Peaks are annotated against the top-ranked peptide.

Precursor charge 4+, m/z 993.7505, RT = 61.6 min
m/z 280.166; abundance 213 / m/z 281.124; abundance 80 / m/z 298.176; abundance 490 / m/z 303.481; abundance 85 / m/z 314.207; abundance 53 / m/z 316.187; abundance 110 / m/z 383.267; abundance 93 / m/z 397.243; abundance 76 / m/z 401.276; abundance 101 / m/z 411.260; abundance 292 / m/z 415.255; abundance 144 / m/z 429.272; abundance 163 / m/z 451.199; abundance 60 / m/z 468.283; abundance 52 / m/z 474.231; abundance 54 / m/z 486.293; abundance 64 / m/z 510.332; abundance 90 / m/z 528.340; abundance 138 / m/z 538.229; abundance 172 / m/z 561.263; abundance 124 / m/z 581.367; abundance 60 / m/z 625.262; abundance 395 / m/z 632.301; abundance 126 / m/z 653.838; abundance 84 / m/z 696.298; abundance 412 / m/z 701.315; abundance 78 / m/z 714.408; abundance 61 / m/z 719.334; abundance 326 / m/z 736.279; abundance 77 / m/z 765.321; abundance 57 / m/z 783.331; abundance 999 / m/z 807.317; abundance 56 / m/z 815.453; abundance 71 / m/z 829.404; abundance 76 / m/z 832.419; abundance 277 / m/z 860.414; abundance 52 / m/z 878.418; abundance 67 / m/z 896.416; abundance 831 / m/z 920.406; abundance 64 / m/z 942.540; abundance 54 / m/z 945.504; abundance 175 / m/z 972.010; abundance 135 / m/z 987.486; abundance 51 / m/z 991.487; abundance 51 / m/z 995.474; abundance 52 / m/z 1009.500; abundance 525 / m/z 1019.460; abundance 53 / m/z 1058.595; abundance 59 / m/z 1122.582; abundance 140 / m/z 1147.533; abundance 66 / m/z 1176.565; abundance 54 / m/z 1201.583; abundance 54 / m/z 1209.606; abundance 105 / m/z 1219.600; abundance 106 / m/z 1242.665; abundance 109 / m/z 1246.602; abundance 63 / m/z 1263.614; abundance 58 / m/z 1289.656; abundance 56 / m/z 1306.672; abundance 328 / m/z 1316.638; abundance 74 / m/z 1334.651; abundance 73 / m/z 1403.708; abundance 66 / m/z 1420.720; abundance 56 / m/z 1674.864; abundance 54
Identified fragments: 451.20 y3, 538.23 y4, 625.26 y5, 696.30 y6, 783.33 y7, 896.42 y8, 1009.50 y9, 1122.58 y10, 1209.61 y11, 1306.67 y12, 653.84 y12++, 1420.72 y13, 1219.60 y34+++, 316.19 b3, 429.27 b4, 528.34 b5, 714.41 b7, 815.45 b8, 1263.61 b12, 1334.65 b13, 1674.86 b16, 474.23 y4-CH4SO, 561.26 y5-CH4SO, 632.30 y6-CH4SO, 719.33 y7-CH4SO, 765.32 y7-H2O, 832.42 y8-CH4SO, 945.50 y9-CH4SO, 991.49 y9-H2O, 1242.67 y12-CH4SO, 995.47 y19-NH3++, 298.18 b3-H2O, 411.26 b4-H2O, 510.33 b5-H2O, 581.37 b6-H2O, 1316.64 b13-H2O, 401.28 a4, 314.21 TIV internal, 415.26 TTIV internal
Leading candidate: ITTIVADTGDFEAINIYKPTDATTNPSLILSASSM(+15.99)ER - secure
Molecular formula: C172H279N43O62S; Explained intensity: 80%; Cleavages seen: 19 of 36; Protein: Probable transaldolase (Taldo, Q9W1G0); Order not fixed by the main ion series: I1-T3, A6-D7, G9-E12, I14-I16, Y17-T24, M35-R37

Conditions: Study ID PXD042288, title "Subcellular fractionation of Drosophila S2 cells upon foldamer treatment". Taxon: Drosophila melanogaster. Cells were separated with a subcellular protein fractionation kit with an adapted MNase step, then digested by iST with SP3. Peptides were run on nanoLC C18 with a 50-min gradient and DDA on a Q Exactive HF or Orbitrap Exploris 480. Sample conditions: material: cultured cells; medium: Schneider's Drosophila medium; time: 48 h. Digestion protease: trypsin. Peptides were fragmented with HCD and the spectra were recorded on Q Exactive HF.